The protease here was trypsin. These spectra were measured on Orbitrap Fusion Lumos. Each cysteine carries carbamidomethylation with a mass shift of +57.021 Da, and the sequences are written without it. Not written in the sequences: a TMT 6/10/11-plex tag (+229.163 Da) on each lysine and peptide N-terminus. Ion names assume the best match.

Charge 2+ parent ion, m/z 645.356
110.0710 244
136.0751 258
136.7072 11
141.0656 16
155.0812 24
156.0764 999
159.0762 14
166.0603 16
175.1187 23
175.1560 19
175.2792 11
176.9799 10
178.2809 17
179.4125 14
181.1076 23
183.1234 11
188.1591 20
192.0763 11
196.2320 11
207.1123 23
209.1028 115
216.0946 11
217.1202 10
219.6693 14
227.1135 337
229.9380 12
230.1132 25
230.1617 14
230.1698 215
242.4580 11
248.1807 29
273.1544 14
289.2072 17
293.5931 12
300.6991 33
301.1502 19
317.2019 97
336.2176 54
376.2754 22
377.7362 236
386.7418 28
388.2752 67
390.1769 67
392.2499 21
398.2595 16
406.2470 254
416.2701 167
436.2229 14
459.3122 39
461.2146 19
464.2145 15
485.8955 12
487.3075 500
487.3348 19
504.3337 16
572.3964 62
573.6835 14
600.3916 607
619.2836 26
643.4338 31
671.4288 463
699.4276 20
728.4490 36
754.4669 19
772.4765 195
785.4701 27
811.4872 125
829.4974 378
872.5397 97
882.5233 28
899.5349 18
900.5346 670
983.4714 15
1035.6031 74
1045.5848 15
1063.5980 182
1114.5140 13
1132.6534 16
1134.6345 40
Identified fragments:
- y1, 156.08
- y2, 227.11
- y3, 390.18
- y4, 461.21
- y6, 619.28
- b1, 317.20
- b2, 416.27
- b3, 487.31
- b4, 600.39
- b5, 671.43
- b6, 772.48
- b7, 829.50
- b8, 900.53
- b9, 1063.60
- b10, 1134.63
- y2-18, 209.10
- b2-18, 398.26
- b6-18, 754.47
- b7-18, 811.49
- b8-18, 882.52
- b9-18, 1045.58
- a1, 289.21
- a2, 388.28
- a3, 459.31
- a4, 572.40
- a5, 643.43
- a8, 872.54
- a9, 1035.60
- int. TG-18, 141.07
- int. TG, 159.08
- int. ATG, 230.11
- int. ATGA, 301.15
- imm(H), 110.07
- imm(Y), 136.08
- whole tag, 230.17
Proposed peptides:
1) SVALATGAYAH, 0.99
Formula: C55[13C]4H93N14[15N]O17
Order not shown by the fragments: none